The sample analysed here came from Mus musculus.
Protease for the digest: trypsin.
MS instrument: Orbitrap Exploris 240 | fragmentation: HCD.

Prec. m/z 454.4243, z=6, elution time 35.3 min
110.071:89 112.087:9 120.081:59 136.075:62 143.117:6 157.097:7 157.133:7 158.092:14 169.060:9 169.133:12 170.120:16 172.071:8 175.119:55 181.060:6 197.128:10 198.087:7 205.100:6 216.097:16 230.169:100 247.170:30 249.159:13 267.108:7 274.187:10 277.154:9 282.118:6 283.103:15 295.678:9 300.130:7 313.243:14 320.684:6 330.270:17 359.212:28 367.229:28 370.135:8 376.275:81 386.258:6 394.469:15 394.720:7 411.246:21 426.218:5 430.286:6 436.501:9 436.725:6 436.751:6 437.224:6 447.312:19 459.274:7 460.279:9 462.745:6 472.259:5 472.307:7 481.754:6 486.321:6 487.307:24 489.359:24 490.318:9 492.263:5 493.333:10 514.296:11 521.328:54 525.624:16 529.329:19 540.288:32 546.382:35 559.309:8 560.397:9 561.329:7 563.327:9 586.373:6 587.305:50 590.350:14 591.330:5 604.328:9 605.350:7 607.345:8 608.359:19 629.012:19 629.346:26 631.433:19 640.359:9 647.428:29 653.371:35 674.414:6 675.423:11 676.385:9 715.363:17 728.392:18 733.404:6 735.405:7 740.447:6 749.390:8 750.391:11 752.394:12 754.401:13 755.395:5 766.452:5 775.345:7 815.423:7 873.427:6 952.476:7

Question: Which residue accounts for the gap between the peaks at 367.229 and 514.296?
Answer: Difference 147.067, in line with phenylalanine (F) (residue mass 147.068).

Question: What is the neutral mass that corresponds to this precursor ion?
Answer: Applying (m/z − 1.00728) × 6 yields 2720.502 Da.

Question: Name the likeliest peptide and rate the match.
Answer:
1) (tmt)-HFVDSHHQK(tmt)PVNAIIEHVR - high

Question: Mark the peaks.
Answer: [(110.071, "imm(H)"), (112.087, "imm(R-NH3)"), (120.081, "imm(F)"), (158.092, "y1-NH3"), (175.119, "y1"), (230.169, "tag ion"), (274.187, "y2"), (367.229, "b1"), (411.246, "y3"), (514.296, "b2"), (525.624, "b9+++"), (540.288, "y4"), (629.012, "b12+++"), (629.346, "b12+++ iso1"), (653.371, "y5"), (728.392, "b4"), (766.452, "y6"), (815.423, "b5"), (952.476, "b6")]
Further peaks fit a co-eluting peptide: (tmt)-EPMQTGIK(tmt) [z=3] - y1 376.275, y2 489.359, y3 546.382, b3 587.305, y4 647.428, b4 715.363, b6 873.427